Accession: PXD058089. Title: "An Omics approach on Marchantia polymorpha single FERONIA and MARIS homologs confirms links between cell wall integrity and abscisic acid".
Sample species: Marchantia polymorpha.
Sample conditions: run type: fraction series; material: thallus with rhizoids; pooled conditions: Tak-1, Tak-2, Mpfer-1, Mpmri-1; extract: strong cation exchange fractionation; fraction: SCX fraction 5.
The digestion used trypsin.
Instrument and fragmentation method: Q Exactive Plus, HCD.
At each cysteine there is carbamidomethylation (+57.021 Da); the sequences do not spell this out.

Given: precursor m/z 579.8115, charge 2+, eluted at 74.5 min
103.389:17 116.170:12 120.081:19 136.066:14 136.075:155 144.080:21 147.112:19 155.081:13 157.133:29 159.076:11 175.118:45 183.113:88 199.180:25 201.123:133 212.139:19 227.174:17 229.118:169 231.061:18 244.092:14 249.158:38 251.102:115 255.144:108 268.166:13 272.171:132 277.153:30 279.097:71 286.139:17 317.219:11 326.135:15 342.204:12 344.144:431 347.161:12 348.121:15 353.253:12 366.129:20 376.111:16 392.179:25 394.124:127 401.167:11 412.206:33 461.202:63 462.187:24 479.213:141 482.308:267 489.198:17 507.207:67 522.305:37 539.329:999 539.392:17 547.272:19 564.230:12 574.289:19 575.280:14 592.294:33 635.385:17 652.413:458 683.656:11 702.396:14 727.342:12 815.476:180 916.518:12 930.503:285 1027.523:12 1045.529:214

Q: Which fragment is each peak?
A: 175.118 is y1 +R, 272.171 is y2 +P, 482.308 is y4 +PL, 539.329 is y5 +G, 652.413 is y6 +L, 815.476 is y7 +Y, 930.503 is y8 +D, 1045.529 is y9 +D, 229.118 is b2 +LD, 344.144 is b3 +D, 507.207 is b4 +Y, 255.144 is y2-17, 522.305 is y5-17, 635.385 is y6-17, 1027.523 is y9-18, 326.135 is b3-18, 489.198 is b4-18, 201.123 is a2, 479.213 is a4, 155.081 is internal GP, 231.061 is internal DD, 249.158 is internal YL-28, 251.102 is internal DY-28, 268.166 is internal LGP, 277.153 is internal YL, 279.097 is internal DY, 392.179 is internal DYL, 394.124 is internal DDY, 136.075 is imm. Y

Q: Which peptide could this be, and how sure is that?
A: LDDYLGPLPR (confidence 99%)

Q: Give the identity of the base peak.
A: The ion at m/z 539.329 is y5, corresponding to the last 5 residues (GPLPR), charge 1+.